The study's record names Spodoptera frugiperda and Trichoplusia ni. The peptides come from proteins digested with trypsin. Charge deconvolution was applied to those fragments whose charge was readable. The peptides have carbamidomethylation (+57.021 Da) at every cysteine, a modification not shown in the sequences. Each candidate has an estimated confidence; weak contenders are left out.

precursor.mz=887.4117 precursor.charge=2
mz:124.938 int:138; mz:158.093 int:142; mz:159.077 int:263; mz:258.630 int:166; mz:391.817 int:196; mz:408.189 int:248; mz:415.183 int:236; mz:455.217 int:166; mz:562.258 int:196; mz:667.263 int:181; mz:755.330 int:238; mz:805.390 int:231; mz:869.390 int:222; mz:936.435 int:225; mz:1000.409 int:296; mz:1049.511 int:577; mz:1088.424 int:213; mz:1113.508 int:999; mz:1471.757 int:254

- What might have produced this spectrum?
  #1 DAIDFVLMNFAEM(ox)NK, 0.99

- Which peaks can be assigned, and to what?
  159.077 -> a2 | 408.189 -> y3 | 415.183 -> b4 | 562.258 -> b5 | 755.330 -> y6 | 869.390 -> y7 | 1000.409 -> y8 | 1049.511 -> y9-CH4SO | 1113.508 -> y9

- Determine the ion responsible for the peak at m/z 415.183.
  The annotation at m/z 415.183 is b4, which stands for the first 4 residues (DAID), charge 1+.

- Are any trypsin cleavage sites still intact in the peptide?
  The peptide contains none.

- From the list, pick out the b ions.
  b4 and b5.